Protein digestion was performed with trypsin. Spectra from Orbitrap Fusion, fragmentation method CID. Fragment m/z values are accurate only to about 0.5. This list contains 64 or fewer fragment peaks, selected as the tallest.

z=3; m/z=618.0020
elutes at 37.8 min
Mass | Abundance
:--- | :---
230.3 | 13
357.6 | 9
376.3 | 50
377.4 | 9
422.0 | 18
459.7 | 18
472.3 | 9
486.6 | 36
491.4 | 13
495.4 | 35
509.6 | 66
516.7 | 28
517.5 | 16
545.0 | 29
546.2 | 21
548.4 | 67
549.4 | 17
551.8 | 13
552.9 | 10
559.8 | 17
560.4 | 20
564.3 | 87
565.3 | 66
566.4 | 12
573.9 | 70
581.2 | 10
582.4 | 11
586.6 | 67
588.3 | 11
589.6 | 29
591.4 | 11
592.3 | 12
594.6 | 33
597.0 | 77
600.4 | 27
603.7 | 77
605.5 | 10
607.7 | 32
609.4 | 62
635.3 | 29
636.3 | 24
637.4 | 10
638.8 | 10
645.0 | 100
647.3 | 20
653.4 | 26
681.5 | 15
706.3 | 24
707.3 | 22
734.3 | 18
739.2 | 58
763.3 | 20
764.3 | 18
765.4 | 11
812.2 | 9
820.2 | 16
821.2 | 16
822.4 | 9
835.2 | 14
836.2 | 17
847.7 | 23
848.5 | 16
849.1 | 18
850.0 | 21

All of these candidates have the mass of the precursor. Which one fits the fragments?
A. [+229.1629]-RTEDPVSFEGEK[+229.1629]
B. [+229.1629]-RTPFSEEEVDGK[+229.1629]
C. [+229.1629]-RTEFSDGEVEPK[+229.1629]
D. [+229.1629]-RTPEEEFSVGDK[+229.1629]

[+229.1629]-RTPEEEFSVGDK[+229.1629], choice D. Ion types: b and y; matched: 4 for A, 8 for B, 5 for C and 13 for D.

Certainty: 99%
Identified fragments: 376.3 -> y_1 +K[+229.1629], 491.4 -> y_2 +D, 548.4 -> y_3 +G, 647.3 -> y_4 +V, 422.0 -> b_5^2+, 486.6 -> b_6^2+ +E, 559.8 -> b_7^2+ +F, 603.7 -> b_8^2+ +S, 681.5 -> b_10^2+ +VG, 739.2 -> b_11^2+ +D, 734.3 -> y_5 or y_11^2+, 377.4 -> y_1 isotope, 549.4 -> y_3 isotope